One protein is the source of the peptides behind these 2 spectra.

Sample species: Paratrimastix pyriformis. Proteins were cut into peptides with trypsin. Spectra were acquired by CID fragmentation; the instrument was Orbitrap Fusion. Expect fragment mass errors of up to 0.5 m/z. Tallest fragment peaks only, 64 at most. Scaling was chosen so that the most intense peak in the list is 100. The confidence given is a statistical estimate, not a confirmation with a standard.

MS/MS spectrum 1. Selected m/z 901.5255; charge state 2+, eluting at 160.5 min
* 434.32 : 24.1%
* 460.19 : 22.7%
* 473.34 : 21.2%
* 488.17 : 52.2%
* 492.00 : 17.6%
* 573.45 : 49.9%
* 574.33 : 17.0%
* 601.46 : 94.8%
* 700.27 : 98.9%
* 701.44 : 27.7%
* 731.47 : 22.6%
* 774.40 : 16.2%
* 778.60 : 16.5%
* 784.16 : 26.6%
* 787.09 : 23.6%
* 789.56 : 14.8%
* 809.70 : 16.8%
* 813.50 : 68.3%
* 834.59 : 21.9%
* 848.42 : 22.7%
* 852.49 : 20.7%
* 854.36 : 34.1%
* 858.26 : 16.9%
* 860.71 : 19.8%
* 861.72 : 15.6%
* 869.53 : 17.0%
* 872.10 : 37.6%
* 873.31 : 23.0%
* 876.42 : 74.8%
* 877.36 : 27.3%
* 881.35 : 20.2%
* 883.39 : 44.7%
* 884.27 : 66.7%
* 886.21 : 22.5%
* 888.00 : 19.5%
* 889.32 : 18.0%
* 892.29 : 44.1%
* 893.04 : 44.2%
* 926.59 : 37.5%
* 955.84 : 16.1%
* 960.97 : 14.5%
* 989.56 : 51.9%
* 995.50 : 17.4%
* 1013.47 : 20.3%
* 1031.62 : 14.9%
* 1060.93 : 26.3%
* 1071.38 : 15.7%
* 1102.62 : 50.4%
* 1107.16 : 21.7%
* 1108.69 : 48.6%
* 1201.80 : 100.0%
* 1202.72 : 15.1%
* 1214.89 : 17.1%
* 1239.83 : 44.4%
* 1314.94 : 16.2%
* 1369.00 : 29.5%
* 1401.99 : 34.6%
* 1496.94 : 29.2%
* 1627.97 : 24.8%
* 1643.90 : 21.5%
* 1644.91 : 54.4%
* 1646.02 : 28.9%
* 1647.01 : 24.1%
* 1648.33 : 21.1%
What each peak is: y3 +QMR (434.32), y6 +LLE (789.56), y7 +S (876.42), y8 +L (989.56), y9 +I (1102.62), y10 +V (1201.80), y11 +I (1314.94), y12 +S (1401.99), b3 +[+229.1629]-GNS (488.17), b4 +I (601.46), b5 +V (700.27), b6 +I (813.50), b7 +L (926.59), b8 +S (1013.47), b10 +LL (1239.83), b11 +E (1369.00), b12 +Q (1496.94), b13 +M (1627.97), b8-H2O (995.50), b9-H2O (1108.69), a3 (460.19), a4 (573.45), precursor-H2O 2+ (892.29), b5 isotope (701.44), y7 isotope (877.36), y10 isotope (1202.72)
Call: [+229.1629]-GNSIVILSLLEQMR, probability 99%

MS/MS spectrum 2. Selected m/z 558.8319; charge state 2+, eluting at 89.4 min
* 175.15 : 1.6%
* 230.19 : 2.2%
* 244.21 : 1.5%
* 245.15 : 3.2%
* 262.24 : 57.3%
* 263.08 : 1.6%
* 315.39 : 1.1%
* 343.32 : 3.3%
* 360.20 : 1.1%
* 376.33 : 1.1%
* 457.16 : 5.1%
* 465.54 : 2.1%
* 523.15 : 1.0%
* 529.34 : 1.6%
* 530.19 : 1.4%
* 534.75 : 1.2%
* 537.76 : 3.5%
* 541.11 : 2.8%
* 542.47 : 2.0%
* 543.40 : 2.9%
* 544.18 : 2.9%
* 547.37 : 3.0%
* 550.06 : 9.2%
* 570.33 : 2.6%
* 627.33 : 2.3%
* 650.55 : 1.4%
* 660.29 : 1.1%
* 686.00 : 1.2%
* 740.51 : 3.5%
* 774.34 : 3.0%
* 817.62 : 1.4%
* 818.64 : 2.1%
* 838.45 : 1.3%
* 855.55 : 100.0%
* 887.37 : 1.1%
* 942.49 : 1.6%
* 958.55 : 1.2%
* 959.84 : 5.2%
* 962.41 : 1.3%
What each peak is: y2 +SR (262.24), y5 +GLD (547.37), y7 +NI (774.34), b1 +[+229.1629]-L (343.32), b2 +N (457.16), b3 +I (570.33), b4 +G (627.33), b5 +L (740.51), b6 +D (855.55), y2-NH3 (245.15), a3 (542.47), precursor-H2O 2+ (550.06)
Call: [+229.1629]-LNIGLDSR, probability 99%

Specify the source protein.
Calponin-homology (CH) domain-containing protein (PAPYR_3192, A0ABQ8UUY8).

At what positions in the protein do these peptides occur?
LNIGLDSR (423-430), GNSIVILSLLEQMR (1314-1327).

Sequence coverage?
22 out of 1392 residues (2%).